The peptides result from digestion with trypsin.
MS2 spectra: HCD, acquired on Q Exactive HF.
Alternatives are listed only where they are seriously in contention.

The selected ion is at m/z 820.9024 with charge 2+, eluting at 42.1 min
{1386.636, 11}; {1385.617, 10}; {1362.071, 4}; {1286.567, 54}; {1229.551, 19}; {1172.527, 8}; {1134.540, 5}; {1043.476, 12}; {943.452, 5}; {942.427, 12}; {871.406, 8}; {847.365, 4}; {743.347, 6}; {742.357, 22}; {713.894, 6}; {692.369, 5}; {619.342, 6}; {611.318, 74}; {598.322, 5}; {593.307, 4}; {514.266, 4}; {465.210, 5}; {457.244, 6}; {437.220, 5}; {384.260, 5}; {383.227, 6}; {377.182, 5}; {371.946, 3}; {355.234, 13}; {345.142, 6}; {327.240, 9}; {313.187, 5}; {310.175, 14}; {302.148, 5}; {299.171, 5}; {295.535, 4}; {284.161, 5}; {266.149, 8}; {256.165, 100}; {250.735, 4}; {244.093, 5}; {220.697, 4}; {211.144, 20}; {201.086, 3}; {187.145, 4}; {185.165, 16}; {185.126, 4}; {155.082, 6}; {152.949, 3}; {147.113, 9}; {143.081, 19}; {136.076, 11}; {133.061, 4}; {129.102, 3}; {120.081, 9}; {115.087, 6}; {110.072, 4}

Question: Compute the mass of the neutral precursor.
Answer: That works out to 1639.790 Da: (m/z − 1.00728) × 2.

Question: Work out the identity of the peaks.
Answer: 115.087 is a2 | 120.081 is immonium F | 129.102 is y1-H2O | 136.076 is immonium Y | 143.081 is b2 | 147.113 is y1 | 155.082 is internal-PG | 185.126 is internal-AL | 201.086 is internal-AE | 244.093 is internal-GGE | 256.165 is b3 | 302.148 is internal-PGF | 310.175 is y2 | 327.240 is a4 | 345.142 is internal-GGET | 355.234 is b4 | 457.244 is y3 | 465.210 is internal-PGFY | 514.266 is y4 | 598.322 is b7 | 611.318 is y5 | 742.357 is y6 | 871.406 is y7 | 942.427 is y8 | 1043.476 is y9 | 1172.527 is y10 | 1229.551 is y11 | 1286.567 is y12

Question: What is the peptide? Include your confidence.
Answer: AALVGGETAEMPGFYK, probability 0.99

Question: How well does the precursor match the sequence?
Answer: The theoretical m/z is 820.9031, which gives an error of -0.8 ppm.

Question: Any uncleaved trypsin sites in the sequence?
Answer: None present.